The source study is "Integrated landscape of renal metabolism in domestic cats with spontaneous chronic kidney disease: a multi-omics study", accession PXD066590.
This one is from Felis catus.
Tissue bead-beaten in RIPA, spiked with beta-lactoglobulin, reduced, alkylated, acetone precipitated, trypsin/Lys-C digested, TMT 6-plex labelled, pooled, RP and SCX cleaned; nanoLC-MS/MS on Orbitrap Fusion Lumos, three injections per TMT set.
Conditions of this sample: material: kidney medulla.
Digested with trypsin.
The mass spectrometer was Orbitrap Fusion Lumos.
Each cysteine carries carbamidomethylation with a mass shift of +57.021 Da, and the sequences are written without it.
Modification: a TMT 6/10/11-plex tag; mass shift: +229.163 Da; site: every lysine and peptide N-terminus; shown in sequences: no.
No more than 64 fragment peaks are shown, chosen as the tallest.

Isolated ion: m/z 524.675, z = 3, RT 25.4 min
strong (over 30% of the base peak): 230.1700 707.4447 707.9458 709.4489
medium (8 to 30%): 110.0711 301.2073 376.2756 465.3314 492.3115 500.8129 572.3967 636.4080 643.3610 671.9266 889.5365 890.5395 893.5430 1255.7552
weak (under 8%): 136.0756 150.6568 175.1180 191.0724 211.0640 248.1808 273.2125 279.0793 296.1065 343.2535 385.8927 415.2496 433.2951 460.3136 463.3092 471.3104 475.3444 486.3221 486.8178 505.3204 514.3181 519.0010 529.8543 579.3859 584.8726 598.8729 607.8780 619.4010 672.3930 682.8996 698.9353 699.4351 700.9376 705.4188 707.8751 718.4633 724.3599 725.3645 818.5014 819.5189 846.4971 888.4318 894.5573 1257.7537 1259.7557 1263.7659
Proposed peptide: ANVEKPVK
Estimated confidence: 0.99
PTMs: only the fixed ones | Chemical formula: C63[13C]12H129N14[15N]3O18 | Theoretical neutral mass: 1571.0015 Da | Backbone bonds with an ion: 7 of 7 | Observed mass: 1571.003 Da | Residues whose order the peaks leave open: none
Fragment annotation:
- 230.1700: intact tag
- 572.3967: y3
- 376.2756: y1
- 500.8129: b5++
- 636.4080: y7++
- 465.3314: y4++
- 643.3610: b4
- 301.2073: b1
- 598.8729: b7++
- 486.3221: a3
- 529.8543: y5++
- 519.0010: precursor-NH3+++
- 514.3181: b3
- 273.2125: a1
- 475.3444: y2
- 579.3859: y6++
- 415.2496: b2